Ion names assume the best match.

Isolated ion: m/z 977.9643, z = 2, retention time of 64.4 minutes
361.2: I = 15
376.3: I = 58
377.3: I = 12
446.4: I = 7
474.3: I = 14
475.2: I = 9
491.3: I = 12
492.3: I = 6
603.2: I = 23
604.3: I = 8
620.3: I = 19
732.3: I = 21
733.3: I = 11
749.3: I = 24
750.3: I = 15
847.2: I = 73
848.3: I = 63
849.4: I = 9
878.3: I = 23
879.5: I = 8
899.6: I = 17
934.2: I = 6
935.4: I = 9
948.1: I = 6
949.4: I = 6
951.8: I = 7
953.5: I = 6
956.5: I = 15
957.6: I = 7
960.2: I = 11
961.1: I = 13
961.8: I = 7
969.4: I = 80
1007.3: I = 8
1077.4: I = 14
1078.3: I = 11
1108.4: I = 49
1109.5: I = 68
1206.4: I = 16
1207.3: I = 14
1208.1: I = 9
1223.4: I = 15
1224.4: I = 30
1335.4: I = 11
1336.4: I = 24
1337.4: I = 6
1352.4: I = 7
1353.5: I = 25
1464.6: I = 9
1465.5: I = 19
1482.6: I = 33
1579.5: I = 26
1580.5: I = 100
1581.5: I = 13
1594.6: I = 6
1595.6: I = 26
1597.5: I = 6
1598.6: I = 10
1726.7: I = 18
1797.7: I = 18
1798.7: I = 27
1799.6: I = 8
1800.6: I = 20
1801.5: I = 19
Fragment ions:
361.2	b1
376.3	y1
377.3	y1 isotope
446.4	a2
474.3	b2
491.3	y2
603.2	b3
604.3	b3 isotope
620.3	y3
732.3	b4
733.3	b4 isotope
749.3	y4
750.3	y4 isotope
847.2	b5
878.3	y5
879.5	y5 isotope
1007.3	y6
1077.4	b7
1078.3	b7 isotope
1108.4	y7
1206.4	b8
1207.3	b8 isotope
1223.4	y8
1335.4	b9 or y9-NH3
1352.4	y9
1579.5	b11
1594.6	y11
Sequence: [TMT6plex]-MIEEDTEEEEDK[TMT6plex] (almost certain)
Calculated mass: 1953.9131 Da
Error: +0.5 ppm
Bond coverage: 11 of 11
Organism: Mus musculus
Precursor neutral mass: 1953.914 Da
Order not shown by the fragments: none

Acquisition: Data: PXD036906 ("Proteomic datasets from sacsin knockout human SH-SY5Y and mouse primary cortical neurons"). The biological source of the sample is Mus musculus. Peptides were generated by digestion with trypsin. MS/MS fragmentation: CID. Fragment masses are of low resolution, good to about 0.5 m/z.